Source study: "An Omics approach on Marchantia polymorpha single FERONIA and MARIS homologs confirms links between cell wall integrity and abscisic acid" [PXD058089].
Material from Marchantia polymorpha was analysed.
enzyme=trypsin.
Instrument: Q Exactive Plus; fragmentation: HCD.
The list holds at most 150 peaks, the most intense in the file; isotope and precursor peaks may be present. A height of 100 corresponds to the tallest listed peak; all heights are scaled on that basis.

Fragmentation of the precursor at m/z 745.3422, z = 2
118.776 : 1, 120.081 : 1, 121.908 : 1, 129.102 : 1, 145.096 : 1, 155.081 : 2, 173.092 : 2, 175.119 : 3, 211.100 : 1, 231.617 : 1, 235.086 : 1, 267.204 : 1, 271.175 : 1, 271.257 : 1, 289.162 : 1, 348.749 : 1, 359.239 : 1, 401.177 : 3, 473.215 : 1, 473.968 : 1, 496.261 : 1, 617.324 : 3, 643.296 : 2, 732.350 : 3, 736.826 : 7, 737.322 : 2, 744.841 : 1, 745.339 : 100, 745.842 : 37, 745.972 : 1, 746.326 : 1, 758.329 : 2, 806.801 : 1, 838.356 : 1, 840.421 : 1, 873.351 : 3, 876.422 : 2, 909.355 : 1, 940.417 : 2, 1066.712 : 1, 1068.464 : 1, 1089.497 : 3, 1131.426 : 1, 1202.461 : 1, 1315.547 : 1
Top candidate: REDEIDDEEALR [very high]
Calculated monoisotopic mass: 1488.6692 Da | Explained intensity: 85% | Bond coverage: 7 of 11 | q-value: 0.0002 | Observed mass: 1488.670 Da | Order not shown by the fragments: R1-D3, E4-I5
Peak assignments:
y1 175.12
y3 359.24
y5 617.32
y6 732.35
y9 1089.50
b3 401.18
b5 643.30
b6 758.33
b7 873.35
b9 1131.43
b10 1202.46
b11 1315.55
y2-17 271.18
prec-17^2+ 736.83
prec^2+ 745.34
prec-17^2+ iso1 737.32
prec^2+ iso1 745.84